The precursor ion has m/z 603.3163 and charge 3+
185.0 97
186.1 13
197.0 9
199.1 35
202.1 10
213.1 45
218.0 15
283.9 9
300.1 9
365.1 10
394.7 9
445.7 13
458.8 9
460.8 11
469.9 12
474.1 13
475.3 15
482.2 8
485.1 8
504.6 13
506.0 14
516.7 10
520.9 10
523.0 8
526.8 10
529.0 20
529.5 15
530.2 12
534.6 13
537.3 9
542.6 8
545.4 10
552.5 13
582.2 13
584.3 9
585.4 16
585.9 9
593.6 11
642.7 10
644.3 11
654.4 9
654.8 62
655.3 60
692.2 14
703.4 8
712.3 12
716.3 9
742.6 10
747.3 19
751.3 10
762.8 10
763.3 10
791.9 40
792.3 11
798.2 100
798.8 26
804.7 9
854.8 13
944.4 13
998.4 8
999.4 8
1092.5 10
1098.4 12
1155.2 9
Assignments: 185.0 (a2) | 213.1 (b2) | 218.0 (y2) | 365.1 (y3) | 482.2 (b5-18) | 542.6 (y9(2+)) | 654.4 (b7) | 654.8 (y12(2+)) | 712.3 (y13(2+)) | 762.8 (y14(2+)) | 798.2 (y15(2+)) | 854.8 (y16(2+))
Rank 1: VLATDPGATRDFQAFAK
ID confidence: 99%
Mods: none
Elemental formula: C81H126N22O25
Calculated mass: 1806.9264 Da
Mass error: +0.3 ppm
Matched intensity: 36%
Backbone bonds with an ion: 9 of 16
From protein: Predicted redox protein, regulator of disulfide-bond formation (H16_A2760, Q0K832)
Position in protein: 36-52
Protein's organism: Cupriavidus necator
Measured neutral mass: 1806.927 Da

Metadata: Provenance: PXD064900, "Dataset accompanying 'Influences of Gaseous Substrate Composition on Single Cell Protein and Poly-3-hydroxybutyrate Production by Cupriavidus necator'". Sample from Cupriavidus necator H16. Enzyme: trypsin. Measured on Orbitrap Fusion Lumos. Fragment masses are of low resolution, good to about 0.5 m/z.